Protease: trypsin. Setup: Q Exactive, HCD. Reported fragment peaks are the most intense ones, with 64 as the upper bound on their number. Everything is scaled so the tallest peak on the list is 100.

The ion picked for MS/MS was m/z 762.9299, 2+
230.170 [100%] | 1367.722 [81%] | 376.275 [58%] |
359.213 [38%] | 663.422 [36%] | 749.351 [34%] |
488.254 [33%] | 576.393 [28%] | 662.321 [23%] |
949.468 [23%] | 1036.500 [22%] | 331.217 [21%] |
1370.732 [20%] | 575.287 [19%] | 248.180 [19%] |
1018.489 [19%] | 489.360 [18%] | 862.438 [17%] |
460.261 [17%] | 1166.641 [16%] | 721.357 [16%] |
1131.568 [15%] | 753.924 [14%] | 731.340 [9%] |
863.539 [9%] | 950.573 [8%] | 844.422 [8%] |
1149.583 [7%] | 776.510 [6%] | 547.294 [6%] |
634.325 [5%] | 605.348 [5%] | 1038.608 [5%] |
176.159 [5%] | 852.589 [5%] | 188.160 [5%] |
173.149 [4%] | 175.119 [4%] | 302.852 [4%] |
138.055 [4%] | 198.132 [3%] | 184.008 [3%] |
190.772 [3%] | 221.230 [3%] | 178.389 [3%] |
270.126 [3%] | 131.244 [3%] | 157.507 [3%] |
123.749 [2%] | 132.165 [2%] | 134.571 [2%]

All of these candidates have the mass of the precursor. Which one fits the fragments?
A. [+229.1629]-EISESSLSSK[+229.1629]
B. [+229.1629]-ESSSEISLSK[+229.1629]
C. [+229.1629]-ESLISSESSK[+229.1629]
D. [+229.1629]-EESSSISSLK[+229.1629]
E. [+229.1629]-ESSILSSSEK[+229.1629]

Option D.

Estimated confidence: 99%
Annotated peaks: 376.275 y1; 489.360 y2; 576.393 y3; 663.422 y4; 776.510 y5; 863.539 y6; 950.573 y7; 1166.641 y9; 359.213 b1; 488.254 b2; 575.287 b3; 662.321 b4; 749.351 b5; 862.438 b6; 949.468 b7; 1036.500 b8; 1149.583 b9; 731.340 b5-H2O; 844.422 b6-H2O; 1018.489 b8-H2O; 1131.568 b9-H2O; 331.217 a1; 460.261 a2; 547.294 a3; 634.325 a4; 721.357 a5; 753.924 prec-H2O^2; 230.170 intact tag